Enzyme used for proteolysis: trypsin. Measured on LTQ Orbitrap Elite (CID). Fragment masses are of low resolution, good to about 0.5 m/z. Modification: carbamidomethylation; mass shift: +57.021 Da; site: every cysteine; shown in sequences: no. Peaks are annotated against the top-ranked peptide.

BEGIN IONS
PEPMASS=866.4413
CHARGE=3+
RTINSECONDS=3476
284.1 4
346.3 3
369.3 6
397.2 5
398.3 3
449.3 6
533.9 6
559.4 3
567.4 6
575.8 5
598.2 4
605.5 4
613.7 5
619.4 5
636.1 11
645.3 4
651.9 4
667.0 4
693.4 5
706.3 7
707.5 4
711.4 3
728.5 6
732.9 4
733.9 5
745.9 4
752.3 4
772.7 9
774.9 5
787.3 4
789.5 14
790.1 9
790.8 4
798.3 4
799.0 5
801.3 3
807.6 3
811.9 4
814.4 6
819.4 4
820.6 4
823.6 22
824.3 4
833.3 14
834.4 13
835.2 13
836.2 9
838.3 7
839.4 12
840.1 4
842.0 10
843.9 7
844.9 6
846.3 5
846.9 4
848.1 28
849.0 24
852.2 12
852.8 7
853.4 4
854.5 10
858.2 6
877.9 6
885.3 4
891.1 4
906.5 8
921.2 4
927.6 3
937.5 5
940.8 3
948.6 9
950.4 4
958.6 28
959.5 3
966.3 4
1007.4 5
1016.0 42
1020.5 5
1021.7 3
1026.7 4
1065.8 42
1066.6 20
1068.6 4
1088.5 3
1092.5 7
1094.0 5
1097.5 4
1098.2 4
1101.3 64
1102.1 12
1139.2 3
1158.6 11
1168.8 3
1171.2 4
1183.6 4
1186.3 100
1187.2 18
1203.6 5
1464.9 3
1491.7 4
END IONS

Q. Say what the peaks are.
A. {"y22²⁺": 1186.3, "y20²⁺": 1101.3, "y18²⁺": 1016.0, "y19²⁺": 1065.8, "y17²⁺": 958.6, "b15²⁺": 789.5, "y8": 906.5, "y6": 706.3, "y9": 1020.5, "b4": 397.2, "y5": 619.4, "b21²⁺": 1098.2, "y7": 819.4, "y14²⁺": 745.9, "y6+i": 707.5, "b14²⁺": 732.9}

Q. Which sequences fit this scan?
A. LIGLAVDYFDGGKDLNSLSSEQQK
Match confidence: firm, 99%
Competing matches: -

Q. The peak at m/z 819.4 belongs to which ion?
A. m/z 819.4 is assigned as y7, that is, the last 7 residues (LSSEQQK), charge 1+.